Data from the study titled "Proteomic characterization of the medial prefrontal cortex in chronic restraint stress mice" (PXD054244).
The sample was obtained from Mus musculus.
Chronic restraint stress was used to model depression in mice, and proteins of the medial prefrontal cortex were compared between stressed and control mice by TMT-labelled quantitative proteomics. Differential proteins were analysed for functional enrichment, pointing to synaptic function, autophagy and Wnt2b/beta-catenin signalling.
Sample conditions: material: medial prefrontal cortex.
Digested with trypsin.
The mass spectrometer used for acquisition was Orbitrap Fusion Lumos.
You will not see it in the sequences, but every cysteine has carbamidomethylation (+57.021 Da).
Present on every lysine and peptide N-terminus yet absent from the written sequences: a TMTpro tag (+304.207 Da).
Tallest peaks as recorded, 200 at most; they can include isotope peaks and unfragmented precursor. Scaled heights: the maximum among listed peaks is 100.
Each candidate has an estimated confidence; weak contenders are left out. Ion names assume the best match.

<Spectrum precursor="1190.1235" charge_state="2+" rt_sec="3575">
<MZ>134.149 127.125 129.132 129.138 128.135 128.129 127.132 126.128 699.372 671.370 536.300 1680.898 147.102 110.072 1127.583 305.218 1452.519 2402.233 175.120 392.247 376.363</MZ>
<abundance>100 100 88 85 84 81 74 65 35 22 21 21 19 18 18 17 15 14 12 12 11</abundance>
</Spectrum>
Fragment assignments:
m/z 126.128: tag reporter
m/z 127.125: tag reporter
m/z 127.132: tag reporter
m/z 128.129: tag reporter
m/z 128.135: tag reporter
m/z 129.132: tag reporter
m/z 129.138: tag reporter
m/z 134.149: tag reporter
m/z 175.120: y1
m/z 305.218: intact tag
m/z 392.247: b1
m/z 536.300: b3
m/z 671.370: y6-18
m/z 699.372: b4
m/z 1127.583: y10
m/z 1680.898: y15
Peptide matches:
1. SSGYPLTIEGFAYLWSGAR | 90%
Molecular formula: C105[13C]7H164N24[15N]2O31
Mass error: +3.9 ppm
Backbone bonds with an ion: 5 of 18
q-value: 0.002
Taxon: Mus musculus
Residues the ladder does not order: S2-G3, P5-E9, G10-A18